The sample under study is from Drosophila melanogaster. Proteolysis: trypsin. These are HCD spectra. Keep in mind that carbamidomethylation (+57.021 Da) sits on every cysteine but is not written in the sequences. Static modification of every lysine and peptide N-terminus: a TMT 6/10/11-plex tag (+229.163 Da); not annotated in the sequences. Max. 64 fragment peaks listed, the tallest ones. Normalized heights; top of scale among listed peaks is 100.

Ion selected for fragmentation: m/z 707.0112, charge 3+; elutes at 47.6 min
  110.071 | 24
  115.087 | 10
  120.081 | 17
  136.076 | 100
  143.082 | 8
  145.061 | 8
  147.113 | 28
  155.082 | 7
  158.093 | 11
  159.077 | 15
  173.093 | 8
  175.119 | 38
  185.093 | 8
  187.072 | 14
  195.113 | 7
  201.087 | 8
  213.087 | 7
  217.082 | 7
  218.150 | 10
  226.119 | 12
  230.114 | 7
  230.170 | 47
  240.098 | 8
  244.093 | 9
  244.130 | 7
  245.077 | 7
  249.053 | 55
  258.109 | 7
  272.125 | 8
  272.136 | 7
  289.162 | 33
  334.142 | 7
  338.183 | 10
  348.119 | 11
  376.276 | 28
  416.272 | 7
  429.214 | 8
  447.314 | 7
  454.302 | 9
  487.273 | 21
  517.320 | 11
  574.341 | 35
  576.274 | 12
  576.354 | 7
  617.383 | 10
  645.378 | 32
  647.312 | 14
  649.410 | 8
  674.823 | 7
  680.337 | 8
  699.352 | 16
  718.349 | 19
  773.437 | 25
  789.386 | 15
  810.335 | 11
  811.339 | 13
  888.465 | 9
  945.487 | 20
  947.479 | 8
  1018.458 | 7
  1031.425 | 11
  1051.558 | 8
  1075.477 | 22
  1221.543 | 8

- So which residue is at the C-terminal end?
  Arginine, R.

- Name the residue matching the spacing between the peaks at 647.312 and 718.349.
  The observed gap, 71.037, agrees with the residue mass of alanine (A), 71.037.

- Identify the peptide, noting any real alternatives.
  SVTGAQDGVGGGDAAATADNR
Match confidence: 99%

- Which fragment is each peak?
  158.093 y1-17 | 175.119 y1 | 226.119 int. AAT-18 | 230.114 int. TGA | 230.170 tag ion | 244.093 int. GDA | 244.130 int. AAT | 258.109 int. DAA | 272.125 int. DGV | 272.136 y2-17 | 289.162 y2 | 416.272 b2 | 517.320 b3 | 574.341 b4 | 576.274 y5 | 617.383 a5 | 645.378 b5 | 647.312 y6 | 718.349 y7 | 773.437 b6 | 789.386 y8 | 888.465 b7 | 945.487 b8 | 1018.458 y11 | 1075.477 y12

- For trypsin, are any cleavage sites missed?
  Zero.

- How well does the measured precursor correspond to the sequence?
  The mass error is -1.1 ppm, as the calculated m/z is 707.0120.

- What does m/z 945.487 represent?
  m/z 945.487: b8, the first 8 residues (SVTGAQDG), charge 1+.